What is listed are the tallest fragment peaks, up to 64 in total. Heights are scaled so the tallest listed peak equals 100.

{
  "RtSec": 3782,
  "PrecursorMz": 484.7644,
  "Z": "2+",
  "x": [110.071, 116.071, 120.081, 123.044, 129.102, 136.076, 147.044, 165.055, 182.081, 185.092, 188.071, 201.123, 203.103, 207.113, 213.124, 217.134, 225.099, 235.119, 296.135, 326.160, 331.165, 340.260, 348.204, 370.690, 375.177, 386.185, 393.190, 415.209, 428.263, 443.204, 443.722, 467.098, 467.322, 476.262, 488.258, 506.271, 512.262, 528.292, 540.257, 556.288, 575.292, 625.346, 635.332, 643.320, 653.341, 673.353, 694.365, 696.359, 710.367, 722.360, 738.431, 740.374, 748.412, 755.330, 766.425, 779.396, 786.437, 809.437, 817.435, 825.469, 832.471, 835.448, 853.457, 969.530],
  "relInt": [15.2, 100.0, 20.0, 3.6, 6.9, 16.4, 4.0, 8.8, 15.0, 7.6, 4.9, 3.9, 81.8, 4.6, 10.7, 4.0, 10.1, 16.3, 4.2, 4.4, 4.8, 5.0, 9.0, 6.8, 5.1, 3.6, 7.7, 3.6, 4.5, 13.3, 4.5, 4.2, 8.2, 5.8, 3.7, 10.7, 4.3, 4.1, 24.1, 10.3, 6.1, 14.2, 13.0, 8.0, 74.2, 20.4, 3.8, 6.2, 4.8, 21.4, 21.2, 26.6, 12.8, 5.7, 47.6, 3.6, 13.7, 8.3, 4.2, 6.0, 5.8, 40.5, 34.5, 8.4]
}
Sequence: IPHSAFISP, 99%
Formula: C46H69N11O12
Calculated monoisotopic mass: 967.5127 Da
Mass error: +1.6 ppm
Intensity explained: 69%
Bond coverage: 5 of 8
Source protein: Homeodomain-interacting protein kinase 3 (HIPK3, Q9H422)
Location: 799-807
Protein's organism: Homo sapiens
Precursor neutral mass: 967.514 Da
Order taken from the database: I1-H3, S4-A5
Annotation: y(1) = 116.071; y(2) = 203.103; b(3) = 348.204; b(5) = 506.271; b(6) = 653.341; b(7) = 766.425; b(8) = 853.457; y(2)-H2O = 185.092; y(7)-H2O = 740.374; y(7)-H2O(2+) = 370.690; b(5)-H2O = 488.258; b(6)-H2O = 635.332; b(7)-H2O = 748.412; b(8)-H2O = 835.448; a(6) = 625.346; a(7) = 738.431; internal-IS = 201.123; internal-HS = 225.099; internal-PH = 235.119; internal-HSA = 296.135; internal-PHSA = 393.190; internal-HSAF = 443.204; internal-PHSAF = 540.257; imm H = 110.071; imm F = 120.081

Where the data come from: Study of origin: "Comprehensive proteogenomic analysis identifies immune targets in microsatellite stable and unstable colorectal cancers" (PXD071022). The sample analysed here came from Homo sapiens. Sample conditions: material: primary tumor tissue (colon); clinical group: colorectal adenocarcinoma; extract: HLA class I peptides (W6/32 immunoprecipitation). Was there a digestion step? No, the peptides were measured without protease treatment. Which instrument? Orbitrap Ascend.